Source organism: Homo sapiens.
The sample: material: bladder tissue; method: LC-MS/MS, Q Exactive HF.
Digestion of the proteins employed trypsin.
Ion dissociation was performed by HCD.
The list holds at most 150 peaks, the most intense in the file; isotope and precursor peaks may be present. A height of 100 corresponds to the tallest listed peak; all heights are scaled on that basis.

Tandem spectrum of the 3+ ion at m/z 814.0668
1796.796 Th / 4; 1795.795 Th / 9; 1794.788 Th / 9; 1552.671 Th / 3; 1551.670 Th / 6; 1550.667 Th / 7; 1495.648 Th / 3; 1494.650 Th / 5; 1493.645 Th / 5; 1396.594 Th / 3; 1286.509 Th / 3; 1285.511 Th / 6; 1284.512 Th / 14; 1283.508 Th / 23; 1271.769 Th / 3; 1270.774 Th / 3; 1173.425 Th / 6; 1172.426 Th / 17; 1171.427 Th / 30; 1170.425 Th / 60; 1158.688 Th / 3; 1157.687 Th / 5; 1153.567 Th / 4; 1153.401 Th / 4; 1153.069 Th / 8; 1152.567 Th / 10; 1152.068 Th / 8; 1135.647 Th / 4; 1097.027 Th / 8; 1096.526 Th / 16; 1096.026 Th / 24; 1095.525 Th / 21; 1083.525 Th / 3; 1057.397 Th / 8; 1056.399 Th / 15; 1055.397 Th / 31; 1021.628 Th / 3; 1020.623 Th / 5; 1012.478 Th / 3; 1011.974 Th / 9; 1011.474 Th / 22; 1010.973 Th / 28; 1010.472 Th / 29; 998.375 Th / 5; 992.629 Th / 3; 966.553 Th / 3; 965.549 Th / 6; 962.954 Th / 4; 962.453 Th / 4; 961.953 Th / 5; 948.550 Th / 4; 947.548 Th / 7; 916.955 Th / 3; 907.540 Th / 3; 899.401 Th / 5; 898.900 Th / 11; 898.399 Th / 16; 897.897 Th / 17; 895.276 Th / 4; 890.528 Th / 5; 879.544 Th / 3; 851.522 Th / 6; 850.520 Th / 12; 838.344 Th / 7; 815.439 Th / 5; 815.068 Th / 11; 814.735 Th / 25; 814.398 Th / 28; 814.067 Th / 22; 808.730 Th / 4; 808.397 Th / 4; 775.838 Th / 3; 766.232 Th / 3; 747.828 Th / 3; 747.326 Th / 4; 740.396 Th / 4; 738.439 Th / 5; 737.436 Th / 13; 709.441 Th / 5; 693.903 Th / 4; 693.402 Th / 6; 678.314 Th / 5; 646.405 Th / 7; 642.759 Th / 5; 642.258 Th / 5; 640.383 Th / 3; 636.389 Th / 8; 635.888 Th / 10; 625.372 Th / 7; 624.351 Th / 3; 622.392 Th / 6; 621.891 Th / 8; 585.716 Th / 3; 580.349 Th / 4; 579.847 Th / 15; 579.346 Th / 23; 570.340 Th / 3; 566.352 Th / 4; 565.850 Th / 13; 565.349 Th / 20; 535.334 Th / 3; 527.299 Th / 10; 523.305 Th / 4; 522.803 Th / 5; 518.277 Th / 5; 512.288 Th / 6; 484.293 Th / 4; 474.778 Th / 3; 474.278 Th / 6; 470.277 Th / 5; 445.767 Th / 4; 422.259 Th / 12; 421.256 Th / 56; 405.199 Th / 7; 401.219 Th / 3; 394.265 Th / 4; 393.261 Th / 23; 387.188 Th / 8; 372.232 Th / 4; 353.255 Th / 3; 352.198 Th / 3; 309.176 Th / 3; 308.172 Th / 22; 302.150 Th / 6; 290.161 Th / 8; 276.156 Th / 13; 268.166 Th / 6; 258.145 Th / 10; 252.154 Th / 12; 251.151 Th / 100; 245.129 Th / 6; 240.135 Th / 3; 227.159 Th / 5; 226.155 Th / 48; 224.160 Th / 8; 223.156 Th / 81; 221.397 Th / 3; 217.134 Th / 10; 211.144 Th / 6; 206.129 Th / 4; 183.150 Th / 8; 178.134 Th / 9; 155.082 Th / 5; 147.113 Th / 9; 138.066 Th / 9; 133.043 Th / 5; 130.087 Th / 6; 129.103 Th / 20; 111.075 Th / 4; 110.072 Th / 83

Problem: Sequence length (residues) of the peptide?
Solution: Residues: 21.

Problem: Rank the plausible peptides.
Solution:
  HLGIPKPFGPIIN[Deamidated]GC[Carbamidomethyl]C[Carbamidomethyl]C[Carbamidomethyl]LEEK (confidence 99%)

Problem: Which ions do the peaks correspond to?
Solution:
  110.072 immonium H
  111.075 immonium H 13C
  129.103 y1-H2O
  130.087 y1-NH3
  133.043 immonium C(cam)
  147.113 y1
  155.082 GP internal
  183.150 IP-CO internal
  211.144 IP internal
  217.134 PF-CO internal
  223.156 a2
  224.160 a2 13C
  226.155 PK internal
  227.159 PK internal 13C
  245.129 PF internal
  251.151 b2
  252.154 b2 13C
  258.145 y2-H2O
  268.166 GIP internal
  276.156 y2
  290.161 b3-H2O
  302.150 PFG internal
  308.172 b3
  309.176 b3 13C
  372.232 b7++
  387.188 y3-H2O
  393.261 a4
  394.265 a4 13C
  405.199 y3
  421.256 b4
  422.259 b4 13C
  445.767 b8++
  470.277 PKPF internal
  474.278 b9++
  474.778 b9++ 13C
  512.288 PFGPI internal
  518.277 y4
  522.803 b10++
  523.305 b10++ 13C
  527.299 PKPFG internal
  570.340 b11-H2O++
  579.346 b11++
  579.847 b11++ 13C
  580.349 b11++ 13C2
  585.716 y9++
  624.351 PKPFGP internal
  625.372 PFGPII internal
  635.888 b12++
  636.389 b12++ 13C
  642.258 y10++
  642.759 y10++ 13C
  646.405 b6
  678.314 y5
  693.402 b13++
  693.903 b13++ 13C
  747.326 y12++
  747.828 y12++ 13C
  775.838 y13++
  808.397 p-NH3+++
  808.730 p-NH3+++ 13C
  814.067 p+++
  814.398 p+++ 13C
  814.735 p+++ 13C2
  815.068 p+++ 13C3
  838.344 y6
  890.528 b8
  897.897 y15++
  898.399 y15++ 13C
  898.900 y15++ 13C2
  899.401 y15++ 13C3
  947.548 b9
  948.550 b9 13C
  961.953 b17++
  962.453 b17++ 13C
  962.954 b17++ 13C2
  998.375 y7
  1010.472 y17++
  1010.973 y17++ 13C
  1011.474 y17++ 13C2
  1011.974 y17++ 13C3
  1055.397 y8
  1056.399 y8 13C
  1057.397 y8 13C2
  1095.525 y19++
  1096.026 y19++ 13C
  1096.526 y19++ 13C2
  1097.027 y19++ 13C3
  1152.068 y20++
  1152.567 y20++ 13C
  1153.069 y20++ 13C2
  1153.567 y20++ 13C3
  1157.687 b11
  1158.688 b11 13C
  1170.425 y9
  1171.427 y9 13C
  1172.426 y9 13C2
  1173.425 y9 13C3
  1270.774 b12
  1271.769 b12 13C
  1283.508 y10
  1284.512 y10 13C
  1285.511 y10 13C2
  1286.509 y10 13C3
  1396.594 y11
  1493.645 y12
  1494.650 y12 13C
  1495.648 y12 13C2
  1550.667 y13
  1551.670 y13 13C
  1552.671 y13 13C2
  1794.788 y15
  1795.795 y15 13C
  1796.796 y15 13C2

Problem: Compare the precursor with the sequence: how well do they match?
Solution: That is an error of +1.5 ppm, since the calculated m/z is 814.0656.

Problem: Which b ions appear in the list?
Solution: b2, b3, b4, b6, b7, b8, b9, b10, b11, b12, b13 and b17.